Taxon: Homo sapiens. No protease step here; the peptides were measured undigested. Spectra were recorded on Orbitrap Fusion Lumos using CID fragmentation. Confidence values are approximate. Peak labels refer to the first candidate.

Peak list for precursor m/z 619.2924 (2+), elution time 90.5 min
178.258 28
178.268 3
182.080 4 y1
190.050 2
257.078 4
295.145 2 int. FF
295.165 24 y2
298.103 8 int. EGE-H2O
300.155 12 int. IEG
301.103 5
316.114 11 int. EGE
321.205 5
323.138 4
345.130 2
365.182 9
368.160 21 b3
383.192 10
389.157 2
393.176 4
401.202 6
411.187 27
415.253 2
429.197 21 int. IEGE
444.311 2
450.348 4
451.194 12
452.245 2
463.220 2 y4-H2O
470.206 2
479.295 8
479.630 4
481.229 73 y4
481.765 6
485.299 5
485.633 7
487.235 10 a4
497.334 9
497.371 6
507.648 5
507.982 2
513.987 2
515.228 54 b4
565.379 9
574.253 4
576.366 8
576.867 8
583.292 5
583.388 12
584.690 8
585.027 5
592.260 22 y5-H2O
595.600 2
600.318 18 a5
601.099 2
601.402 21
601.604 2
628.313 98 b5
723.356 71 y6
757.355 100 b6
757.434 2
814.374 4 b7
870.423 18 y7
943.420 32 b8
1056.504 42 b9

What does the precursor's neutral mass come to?
The value is 1236.570 Da, the product of (m/z − 1.00728) and 2.

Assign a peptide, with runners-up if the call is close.
#1 GYFFIEGELY 99%